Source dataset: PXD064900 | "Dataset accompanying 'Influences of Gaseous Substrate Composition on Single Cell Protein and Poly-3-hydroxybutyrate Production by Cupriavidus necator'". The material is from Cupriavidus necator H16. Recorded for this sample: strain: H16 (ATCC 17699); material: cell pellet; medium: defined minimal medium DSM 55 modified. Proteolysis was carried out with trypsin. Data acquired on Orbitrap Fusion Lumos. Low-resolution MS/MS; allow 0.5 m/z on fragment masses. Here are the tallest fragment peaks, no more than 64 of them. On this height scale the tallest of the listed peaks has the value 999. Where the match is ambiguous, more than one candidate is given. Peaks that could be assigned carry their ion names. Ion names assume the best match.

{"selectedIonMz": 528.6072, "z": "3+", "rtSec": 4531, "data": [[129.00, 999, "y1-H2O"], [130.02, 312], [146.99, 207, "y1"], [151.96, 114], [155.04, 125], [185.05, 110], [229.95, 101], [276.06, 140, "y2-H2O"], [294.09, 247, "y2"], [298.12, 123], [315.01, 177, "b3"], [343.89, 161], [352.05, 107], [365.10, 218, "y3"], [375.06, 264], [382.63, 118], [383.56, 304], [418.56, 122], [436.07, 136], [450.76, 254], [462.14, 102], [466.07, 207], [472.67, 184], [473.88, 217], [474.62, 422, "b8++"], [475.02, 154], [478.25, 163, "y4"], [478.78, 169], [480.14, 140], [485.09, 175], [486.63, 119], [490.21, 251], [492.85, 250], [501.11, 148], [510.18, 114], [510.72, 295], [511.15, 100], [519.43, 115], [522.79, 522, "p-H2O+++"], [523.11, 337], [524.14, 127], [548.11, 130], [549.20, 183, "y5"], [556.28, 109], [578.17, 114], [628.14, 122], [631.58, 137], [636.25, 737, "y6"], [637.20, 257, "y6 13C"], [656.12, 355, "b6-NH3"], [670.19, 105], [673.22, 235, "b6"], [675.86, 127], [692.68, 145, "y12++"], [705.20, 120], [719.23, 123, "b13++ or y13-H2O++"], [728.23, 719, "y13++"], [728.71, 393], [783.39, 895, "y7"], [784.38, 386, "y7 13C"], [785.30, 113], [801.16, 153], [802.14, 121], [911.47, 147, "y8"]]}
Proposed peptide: KADDNEKFSALAFK, probability 99%
Molecular formula: C71H110N18O23 | Theoretical neutral mass: 1582.7991 Da | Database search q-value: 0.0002 | Protein match: Elongation factor G (fusA, Q0K611) | Location: 310-323 | Observed mass: 1582.800 Da